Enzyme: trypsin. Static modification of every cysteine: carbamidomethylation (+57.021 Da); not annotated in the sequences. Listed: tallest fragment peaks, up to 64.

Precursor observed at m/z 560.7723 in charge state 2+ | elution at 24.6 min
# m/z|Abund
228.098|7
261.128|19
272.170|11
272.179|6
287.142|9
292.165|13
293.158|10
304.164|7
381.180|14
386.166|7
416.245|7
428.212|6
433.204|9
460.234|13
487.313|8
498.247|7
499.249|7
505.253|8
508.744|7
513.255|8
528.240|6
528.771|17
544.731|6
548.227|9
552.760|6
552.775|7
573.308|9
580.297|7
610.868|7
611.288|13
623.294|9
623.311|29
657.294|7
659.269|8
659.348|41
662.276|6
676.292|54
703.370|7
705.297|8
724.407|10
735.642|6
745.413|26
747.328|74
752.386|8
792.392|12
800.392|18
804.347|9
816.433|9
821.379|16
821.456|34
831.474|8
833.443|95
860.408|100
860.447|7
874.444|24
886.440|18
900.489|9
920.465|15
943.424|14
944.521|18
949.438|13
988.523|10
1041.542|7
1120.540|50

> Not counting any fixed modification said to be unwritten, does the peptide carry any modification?
Yep: oxidation on M2.

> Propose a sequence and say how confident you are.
{"LM[+15.9949]LAQDEER": "99%"}

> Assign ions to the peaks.
261.128 b2+; 304.164 y2+; 428.212 int LAQD; 433.204 y3+; 528.771 precursor-CH4SO++; 548.227 y4+; 573.308 b5+; 659.269 y5-NH3+; 676.292 y5+; 747.328 y6+; 860.408 y7+; 1120.540 precursor+

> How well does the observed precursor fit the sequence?
The theoretical value, m/z 560.7688, yields a relative error of +6.3 ppm.

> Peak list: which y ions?
y2, y3, y4, y5, y6 and y7.